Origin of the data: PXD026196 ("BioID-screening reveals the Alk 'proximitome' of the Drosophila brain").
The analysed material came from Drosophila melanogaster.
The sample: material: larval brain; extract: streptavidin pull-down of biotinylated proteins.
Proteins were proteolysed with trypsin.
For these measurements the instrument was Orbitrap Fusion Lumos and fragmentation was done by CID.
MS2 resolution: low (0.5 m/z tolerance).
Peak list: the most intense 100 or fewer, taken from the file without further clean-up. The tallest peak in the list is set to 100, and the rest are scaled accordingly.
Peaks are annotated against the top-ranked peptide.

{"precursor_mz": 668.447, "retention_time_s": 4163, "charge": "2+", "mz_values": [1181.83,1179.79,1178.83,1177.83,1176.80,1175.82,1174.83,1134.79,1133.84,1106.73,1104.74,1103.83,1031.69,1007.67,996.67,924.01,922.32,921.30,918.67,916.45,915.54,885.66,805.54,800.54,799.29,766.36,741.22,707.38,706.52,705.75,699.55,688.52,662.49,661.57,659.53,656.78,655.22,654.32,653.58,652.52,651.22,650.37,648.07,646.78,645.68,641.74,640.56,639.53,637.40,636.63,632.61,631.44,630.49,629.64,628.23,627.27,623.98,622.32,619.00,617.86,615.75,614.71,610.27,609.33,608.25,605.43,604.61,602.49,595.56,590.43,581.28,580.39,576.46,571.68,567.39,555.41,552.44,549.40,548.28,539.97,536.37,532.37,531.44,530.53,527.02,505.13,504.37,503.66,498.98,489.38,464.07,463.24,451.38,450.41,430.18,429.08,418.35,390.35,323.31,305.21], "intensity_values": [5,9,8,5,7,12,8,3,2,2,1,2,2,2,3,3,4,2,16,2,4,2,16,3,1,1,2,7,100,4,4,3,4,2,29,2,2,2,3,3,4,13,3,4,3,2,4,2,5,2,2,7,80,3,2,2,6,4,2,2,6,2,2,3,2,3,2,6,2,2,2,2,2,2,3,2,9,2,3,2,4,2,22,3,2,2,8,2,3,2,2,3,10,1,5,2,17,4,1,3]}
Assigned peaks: 451.38 y1 +K(tmtpro); 552.44 y2 +T; 706.52 y4 +PG; 805.54 y5 +V; 918.67 y6 +L; 418.35 b1 +(tmtpro)-L; 531.44 b2 +L; 630.49 b3 +V; 885.66 b6 +PGT; 688.52 y4-H2O; 390.35 a1; 602.49 a3; 699.55 a4; 659.53 precursor-H2O²⁺; 532.37 b2+i; 631.44 b3+i; 707.38 y4+i
Proposed peptides: {"(tmtpro)-LLVPGTK(tmtpro)": "98%"}
Modified residues: a TMTpro tag on the N-terminus and a TMTpro tag on K7
Backbone bonds with an ion: 5 of 6
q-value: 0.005
Organism: Drosophila melanogaster
Order taken from the database: P4-G5